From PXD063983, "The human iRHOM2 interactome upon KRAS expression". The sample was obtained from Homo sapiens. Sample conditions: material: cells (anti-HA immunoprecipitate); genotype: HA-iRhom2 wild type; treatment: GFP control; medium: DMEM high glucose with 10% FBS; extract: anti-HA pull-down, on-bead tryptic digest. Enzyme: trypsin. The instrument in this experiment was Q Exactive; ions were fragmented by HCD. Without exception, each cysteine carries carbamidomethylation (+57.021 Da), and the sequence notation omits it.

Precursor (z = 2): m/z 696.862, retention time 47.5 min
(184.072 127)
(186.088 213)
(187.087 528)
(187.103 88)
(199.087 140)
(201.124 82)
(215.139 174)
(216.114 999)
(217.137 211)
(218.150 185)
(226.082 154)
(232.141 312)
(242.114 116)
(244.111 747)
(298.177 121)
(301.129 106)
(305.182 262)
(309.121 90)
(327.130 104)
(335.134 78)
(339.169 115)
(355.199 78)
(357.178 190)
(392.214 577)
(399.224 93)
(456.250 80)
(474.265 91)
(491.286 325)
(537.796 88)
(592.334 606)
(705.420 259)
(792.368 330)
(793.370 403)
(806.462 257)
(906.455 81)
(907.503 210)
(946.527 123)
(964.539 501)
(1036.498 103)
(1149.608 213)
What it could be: none found
Measured neutral mass: 1391.709 Da